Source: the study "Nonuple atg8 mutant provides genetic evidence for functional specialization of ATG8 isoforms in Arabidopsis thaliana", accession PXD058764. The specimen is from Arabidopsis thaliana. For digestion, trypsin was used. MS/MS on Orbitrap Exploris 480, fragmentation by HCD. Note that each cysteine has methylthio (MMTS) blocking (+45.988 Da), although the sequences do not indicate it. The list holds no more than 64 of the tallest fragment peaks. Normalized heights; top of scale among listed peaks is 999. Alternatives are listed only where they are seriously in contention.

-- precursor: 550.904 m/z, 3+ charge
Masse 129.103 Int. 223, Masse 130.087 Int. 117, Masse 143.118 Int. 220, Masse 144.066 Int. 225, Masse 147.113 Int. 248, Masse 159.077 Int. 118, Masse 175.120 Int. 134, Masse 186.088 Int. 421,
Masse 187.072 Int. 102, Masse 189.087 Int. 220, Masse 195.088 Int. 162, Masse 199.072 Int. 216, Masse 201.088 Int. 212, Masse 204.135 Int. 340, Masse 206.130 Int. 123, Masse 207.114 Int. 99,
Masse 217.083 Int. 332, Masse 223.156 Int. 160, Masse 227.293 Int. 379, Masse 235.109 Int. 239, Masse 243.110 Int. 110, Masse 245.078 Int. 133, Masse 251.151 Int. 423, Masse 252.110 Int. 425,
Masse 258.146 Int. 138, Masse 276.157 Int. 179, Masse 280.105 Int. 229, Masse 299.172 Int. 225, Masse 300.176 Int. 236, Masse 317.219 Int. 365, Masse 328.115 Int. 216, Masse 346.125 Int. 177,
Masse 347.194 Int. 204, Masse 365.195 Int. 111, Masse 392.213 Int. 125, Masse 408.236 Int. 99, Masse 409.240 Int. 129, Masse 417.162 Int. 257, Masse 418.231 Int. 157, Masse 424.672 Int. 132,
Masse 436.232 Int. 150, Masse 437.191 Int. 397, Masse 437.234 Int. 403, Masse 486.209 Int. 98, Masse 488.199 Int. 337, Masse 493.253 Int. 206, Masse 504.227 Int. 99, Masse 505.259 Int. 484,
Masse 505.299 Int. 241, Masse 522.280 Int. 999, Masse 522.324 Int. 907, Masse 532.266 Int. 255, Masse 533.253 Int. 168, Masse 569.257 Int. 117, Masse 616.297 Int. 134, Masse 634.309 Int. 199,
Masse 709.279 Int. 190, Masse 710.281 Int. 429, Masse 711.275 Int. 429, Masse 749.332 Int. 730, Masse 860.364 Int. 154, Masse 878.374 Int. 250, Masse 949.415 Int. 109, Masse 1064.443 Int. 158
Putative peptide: DTEAAVDAEDESAAEK 0.99
Modifications: none | Monoisotopic mass: 1649.6904 Da | Cleavages seen: 14 of 15 | Residues whose order the peaks leave open: D1-T2
Ions assigned: 129.10 is y(1)-18 | 130.09 is y(1)-17 | 147.11 is y(1) | 189.09 is a(2) | 199.07 is b(2)-18 | 217.08 is b(2) | 258.15 is y(2)-18 | 276.16 is y(2) | 328.12 is b(3)-18 | 346.13 is b(3) | 347.19 is y(3) | 417.16 is b(4) | 418.23 is y(4) | 488.20 is b(5) | 505.26 is y(5) | 569.26 is b(6)-18 | 616.30 is y(6)-18 | 634.31 is y(6) | 749.33 is y(7) | 860.36 is y(8)-18 | 878.37 is y(8) | 949.42 is y(9) | 1064.44 is y(10)